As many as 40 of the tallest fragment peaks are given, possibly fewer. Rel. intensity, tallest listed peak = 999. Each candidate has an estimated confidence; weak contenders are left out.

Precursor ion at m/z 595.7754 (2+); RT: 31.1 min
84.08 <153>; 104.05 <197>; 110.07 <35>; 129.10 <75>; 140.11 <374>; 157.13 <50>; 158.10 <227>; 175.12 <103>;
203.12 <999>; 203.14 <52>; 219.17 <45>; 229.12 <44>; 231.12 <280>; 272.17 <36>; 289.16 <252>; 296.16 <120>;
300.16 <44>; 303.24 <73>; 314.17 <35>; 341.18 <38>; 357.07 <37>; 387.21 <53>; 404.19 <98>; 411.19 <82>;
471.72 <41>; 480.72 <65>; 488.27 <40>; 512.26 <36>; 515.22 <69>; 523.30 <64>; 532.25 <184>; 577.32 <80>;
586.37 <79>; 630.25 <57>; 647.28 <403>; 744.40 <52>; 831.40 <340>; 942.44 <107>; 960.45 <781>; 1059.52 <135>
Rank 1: MVEK[Propionyl]DQDGGR [highly likely]
Mods: propionylation on K4
Chemical formula: C47H79N15O19S
Explained intensity: 72%
Backbone bonds with an ion: 8 of 9
From protein: Small ribosomal subunit protein eS19 (RPS19, P39019)
Residues: 112-121
Organism: Homo sapiens
Residues whose order the peaks leave open: none
Peak labels:
imm(M)	104.05
y_1	175.12
a_2	203.12
internal VE	229.12
b_2	231.12
y_3	289.16
internal EK[Propionyl]-H2O	296.16
internal K[Propionyl]D	300.16
internal EK[Propionyl]	314.17
y_4	404.19
y_8-H2O(2+)	471.72
y_8(2+)	480.72
y_5-NH3	515.22
y_5	532.25
y_6-NH3	630.25
y_6	647.28
y_7	831.40
y_8-H2O	942.44
y_8	960.45
y_9	1059.52

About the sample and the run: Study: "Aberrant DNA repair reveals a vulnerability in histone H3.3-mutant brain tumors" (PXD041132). The sample was taken from Homo sapiens. Sample details: strain: U2OS; material: cells (histone gel bands from total extract). The peptides result from digestion with trypsin. Fragmentation was carried out by HCD, with Q Exactive HF as the instrument.